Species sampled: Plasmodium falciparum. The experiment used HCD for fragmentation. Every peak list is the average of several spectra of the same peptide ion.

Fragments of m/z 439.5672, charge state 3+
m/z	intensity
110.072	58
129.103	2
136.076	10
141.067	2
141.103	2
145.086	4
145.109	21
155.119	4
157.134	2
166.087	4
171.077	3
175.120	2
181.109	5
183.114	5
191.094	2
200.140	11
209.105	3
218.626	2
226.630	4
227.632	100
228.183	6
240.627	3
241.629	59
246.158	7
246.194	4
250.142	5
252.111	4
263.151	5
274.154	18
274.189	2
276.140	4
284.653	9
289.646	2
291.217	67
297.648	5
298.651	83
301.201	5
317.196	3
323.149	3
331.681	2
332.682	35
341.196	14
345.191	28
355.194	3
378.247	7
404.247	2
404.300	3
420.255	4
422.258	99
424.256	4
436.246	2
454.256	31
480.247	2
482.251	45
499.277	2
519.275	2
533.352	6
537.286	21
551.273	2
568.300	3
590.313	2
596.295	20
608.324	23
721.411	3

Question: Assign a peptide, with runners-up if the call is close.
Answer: [+144.1021]-EAHNIADMK[+144.1021] (0.99)

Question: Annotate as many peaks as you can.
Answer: [(291.22, "y1 +K[+144.1021]"), (422.26, "y2 +M"), (537.29, "y3 +D"), (608.32, "y4 +A"), (721.41, "y5 +I"), (274.15, "b1 +[+144.1021]-E"), (345.19, "b2 +A"), (482.25, "b3 +H"), (241.63, "b3(2+)"), (596.30, "b4 +N"), (298.65, "b4(2+)"), (355.19, "b5(2+) +I"), (274.19, "y1-NH3"), (404.25, "y2-H2O"), (519.28, "y3-H2O"), (590.31, "y4-H2O"), (289.65, "b4-H2O(2+)"), (246.16, "a1"), (317.20, "a2"), (454.26, "a3"), (568.30, "a4"), (181.11, "internal AH-CO"), (209.11, "internal AH"), (252.11, "internal HN"), (323.15, "internal AHN"), (110.07, "imm. H"), (145.11, "cleaved tag")]

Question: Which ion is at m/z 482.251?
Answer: The peak at m/z 482.251 is b3: the first 3 residues (EAH), charge 1+.